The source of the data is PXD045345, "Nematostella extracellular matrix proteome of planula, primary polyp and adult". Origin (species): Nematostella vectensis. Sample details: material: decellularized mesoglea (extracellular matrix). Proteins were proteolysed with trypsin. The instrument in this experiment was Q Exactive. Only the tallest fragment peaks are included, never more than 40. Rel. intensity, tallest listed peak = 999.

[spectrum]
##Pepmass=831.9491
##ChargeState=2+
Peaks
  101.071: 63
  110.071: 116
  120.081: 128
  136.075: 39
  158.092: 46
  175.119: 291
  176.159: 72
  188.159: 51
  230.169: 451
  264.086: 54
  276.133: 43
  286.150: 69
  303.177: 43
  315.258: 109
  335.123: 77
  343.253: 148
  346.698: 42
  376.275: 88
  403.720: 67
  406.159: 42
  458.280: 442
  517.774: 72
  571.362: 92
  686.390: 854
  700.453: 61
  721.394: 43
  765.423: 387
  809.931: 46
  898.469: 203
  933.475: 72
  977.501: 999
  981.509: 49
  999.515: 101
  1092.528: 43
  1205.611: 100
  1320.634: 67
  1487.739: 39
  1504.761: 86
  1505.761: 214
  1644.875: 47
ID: [+229.1629]-LDIDPDTITFQR, probability 0.99
Monoisotopic mass: 1661.8827 Da; Share of listed intensity explained: 78%; Backbone bonds with an ion: 8 of 11; Protein match: C-1-tetrahydrofolate synthase, cytoplasmic (NEMVEDRAFT_v1g158170, A7RG51); Taxon: Nematostella vectensis; Observed mass: 1661.884 Da; Stretches of unproven order: P5-D6, I8-F10
Assigned peaks: 175.119 (y1), 303.177 (y2), 765.423 (y6), 977.501 (y8), 1092.528 (y9), 1205.611 (y10), 1320.634 (y11), 343.253 (b1), 458.280 (b2), 571.362 (b3), 686.390 (b4), 898.469 (b6), 999.515 (b7), 158.092 (y1-NH3), 286.150 (y2-NH3), 981.509 (b7-H2O), 315.258 (a1), 276.133 (int(FQ)), 101.071 (imm. Q), 120.081 (imm. F), 230.169 (intact tag)